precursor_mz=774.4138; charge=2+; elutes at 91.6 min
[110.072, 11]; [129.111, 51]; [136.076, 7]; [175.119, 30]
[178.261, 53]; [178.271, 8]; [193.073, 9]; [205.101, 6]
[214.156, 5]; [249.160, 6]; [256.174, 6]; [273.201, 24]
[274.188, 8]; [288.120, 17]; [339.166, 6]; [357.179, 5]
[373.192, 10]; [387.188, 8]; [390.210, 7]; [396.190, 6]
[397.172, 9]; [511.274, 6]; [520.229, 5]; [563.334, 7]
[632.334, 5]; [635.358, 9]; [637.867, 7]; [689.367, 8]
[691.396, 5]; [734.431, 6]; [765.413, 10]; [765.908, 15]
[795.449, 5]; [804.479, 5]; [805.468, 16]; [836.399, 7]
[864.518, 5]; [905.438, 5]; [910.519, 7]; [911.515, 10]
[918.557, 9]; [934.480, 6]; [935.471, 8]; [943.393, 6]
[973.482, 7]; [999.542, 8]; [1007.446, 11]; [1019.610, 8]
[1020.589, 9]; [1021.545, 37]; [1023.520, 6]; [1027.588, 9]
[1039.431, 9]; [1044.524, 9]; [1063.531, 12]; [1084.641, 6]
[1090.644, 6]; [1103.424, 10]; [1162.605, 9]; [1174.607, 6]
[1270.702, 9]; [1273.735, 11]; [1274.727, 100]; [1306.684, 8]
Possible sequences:
* QLGDLPEGHVVEVR, probability 80%
Neutral mass: 1546.813 Da
Peak identities: y1 175.119, y2 274.188, y7 795.449, y9 1021.545, y9^2 511.274, y12 1306.684, b4-18 396.190, b4-17 397.172, a2 214.156, precursor-18^2 765.413, precursor-17^2 765.908, imm(H) 110.072

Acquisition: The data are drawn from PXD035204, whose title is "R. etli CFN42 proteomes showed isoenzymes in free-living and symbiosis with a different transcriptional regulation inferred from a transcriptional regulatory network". Sample species: Rhizobium etli CFN 42. The sample: strain: CFN42; material: free-living cells; setting: free-living culture; time: 6 h growth; medium: minimal medium with ammonium chloride and succinate. Enzymatic digestion was performed using trypsin. Note that the data were acquired on LTQ with HCD fragmentation.